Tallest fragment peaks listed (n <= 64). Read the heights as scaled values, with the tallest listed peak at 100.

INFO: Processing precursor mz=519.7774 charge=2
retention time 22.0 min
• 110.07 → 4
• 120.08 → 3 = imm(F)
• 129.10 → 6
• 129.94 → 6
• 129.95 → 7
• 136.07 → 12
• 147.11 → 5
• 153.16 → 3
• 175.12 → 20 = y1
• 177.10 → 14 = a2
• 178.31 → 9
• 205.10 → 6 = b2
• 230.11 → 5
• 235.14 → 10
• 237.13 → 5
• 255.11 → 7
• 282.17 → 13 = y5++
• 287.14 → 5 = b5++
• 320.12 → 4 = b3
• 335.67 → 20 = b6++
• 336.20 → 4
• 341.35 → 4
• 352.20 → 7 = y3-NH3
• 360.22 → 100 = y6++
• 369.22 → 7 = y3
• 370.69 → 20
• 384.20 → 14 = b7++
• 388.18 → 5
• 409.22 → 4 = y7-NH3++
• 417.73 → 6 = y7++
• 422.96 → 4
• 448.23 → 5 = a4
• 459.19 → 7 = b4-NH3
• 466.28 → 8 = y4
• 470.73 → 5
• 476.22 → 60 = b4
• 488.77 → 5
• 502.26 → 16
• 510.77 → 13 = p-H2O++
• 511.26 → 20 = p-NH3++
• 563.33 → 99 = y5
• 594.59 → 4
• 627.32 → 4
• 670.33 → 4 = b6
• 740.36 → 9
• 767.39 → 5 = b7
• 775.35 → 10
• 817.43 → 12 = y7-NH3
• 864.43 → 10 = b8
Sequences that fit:
1) GFDRPPPPR, 0.99
Modified residues: none
Formula: C47H71N15O12
Precursor error: -0.4 ppm
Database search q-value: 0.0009
Measured neutral mass: 1037.540 Da
Residues whose order the peaks leave open: G1-F2

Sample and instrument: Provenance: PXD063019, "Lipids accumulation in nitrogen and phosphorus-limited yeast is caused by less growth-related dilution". The study's record names Yarrowia lipolytica and Rhodotorula toruloides. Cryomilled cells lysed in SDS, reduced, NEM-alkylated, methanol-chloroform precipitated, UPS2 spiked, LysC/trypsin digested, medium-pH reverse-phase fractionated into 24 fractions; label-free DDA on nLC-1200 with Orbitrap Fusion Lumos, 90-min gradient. The sample: strain: IFO0880; material: cells; method: label-free data-dependent acquisition, Orbitrap Fusion Lumos. Digestion: trypsin. These are HCD spectra.